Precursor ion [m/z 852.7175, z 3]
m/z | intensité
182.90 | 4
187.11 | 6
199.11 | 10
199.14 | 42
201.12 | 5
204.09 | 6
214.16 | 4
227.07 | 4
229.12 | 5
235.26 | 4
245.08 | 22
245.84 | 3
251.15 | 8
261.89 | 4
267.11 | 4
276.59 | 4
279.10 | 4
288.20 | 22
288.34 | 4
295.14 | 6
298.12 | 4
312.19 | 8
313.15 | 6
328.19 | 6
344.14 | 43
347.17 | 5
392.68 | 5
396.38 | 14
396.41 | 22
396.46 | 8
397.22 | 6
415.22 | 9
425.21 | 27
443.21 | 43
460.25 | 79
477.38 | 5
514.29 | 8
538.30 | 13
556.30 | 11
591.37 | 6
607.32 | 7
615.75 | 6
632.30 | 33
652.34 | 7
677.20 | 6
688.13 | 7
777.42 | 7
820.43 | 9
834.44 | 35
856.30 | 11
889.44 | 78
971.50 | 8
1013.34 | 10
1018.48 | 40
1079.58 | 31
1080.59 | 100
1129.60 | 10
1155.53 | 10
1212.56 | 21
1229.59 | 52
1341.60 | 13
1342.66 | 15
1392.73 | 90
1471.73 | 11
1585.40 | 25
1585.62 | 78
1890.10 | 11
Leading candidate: VVEDVISGDEGDEGHEGSIGDIGDR (confidence 90%)
PTMs: none; Elemental formula: C103H162N30O46; Calculated mass: 2555.1259 Da; Intensity explained: 34%; Cleavages seen: 11 of 24; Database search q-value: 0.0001; Protein match: Collagen IV NC1 domain-containing protein (A0A5K4EZW0); Location: 623-647; Organism: Schistosoma mansoni; Observed mass: 2555.131 Da
Peaks accounted for:
- 199.14: b2
- 328.19: b3
- 344.14: internal-VED
- 347.17: y3
- 415.22: a4
- 443.21: b4
- 460.25: y4
- 632.30: y6
- 889.44: y9
- 1018.48: y10
- 1155.53: y11
- 1212.56: y12
- 1341.60: y13

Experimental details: Taxonomy: Schistosoma mansoni. Experimental condition: material: esophageal fragment; time: adult, 45 days after mouse infection. The sample was digested using trypsin.